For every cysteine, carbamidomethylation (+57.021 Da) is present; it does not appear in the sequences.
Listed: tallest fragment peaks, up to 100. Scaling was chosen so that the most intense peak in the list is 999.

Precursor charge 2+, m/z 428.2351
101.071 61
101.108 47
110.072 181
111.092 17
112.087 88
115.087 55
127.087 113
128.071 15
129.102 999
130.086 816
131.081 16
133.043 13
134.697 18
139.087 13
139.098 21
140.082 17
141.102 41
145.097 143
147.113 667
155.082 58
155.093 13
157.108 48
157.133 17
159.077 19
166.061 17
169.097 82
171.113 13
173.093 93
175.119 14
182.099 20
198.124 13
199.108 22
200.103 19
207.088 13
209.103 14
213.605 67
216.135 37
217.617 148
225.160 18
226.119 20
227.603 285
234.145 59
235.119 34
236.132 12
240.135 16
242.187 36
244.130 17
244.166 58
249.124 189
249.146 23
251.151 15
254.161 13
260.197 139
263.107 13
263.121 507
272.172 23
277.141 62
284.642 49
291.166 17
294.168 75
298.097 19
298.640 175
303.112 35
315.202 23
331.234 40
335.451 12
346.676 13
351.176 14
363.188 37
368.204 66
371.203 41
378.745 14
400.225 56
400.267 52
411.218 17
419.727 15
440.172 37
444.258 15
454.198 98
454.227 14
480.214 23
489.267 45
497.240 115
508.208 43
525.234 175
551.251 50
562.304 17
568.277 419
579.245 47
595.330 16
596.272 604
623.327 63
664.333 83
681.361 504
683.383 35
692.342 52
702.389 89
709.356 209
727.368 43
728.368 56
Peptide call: RHCAALK
Match confidence: almost certain
Modified residues: only the fixed ones
Molecular formula: C35H62N14O9S
Matched intensity: 67%
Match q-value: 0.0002
Species: Mus musculus
Annotation: 129.102: y1-H2O; 130.086: y1-NH3; 147.113: y1; 596.272: b5; 263.121: b4++; 681.361: a6; 568.277: a5; 709.356: b6; 110.072: immonium H; 525.234: b4; 298.640: b5++; 260.197: y2; 497.240: a4; 454.198: b3; 112.087: immonium R-NH3; 294.168: b2; 277.141: b2-NH3; 101.108: immonium K; 579.245: b5-NH3; 508.208: b4-NH3; 331.234: y3; 440.172: internal HCAA; 242.187: y2-H2O; 303.112: internal CAA; 298.097: internal HC; 562.304: y5; 133.043: immonium C(cam)
Further peaks fit a co-eluting peptide: GPGRPTGSK, charge 2, m/z 428.74; its peaks: 155.082: b2; 234.145: y2; 291.166: y3; 368.204: b4; 489.267: y5; 623.327: b7; 702.389: y7

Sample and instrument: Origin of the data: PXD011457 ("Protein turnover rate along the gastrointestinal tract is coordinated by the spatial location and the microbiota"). Organism of origin: Mus musculus. Sample conditions: fraction: SAX fraction pH 11. The protein sample was treated with trypsin for digestion. Acquired with HCD fragmentation.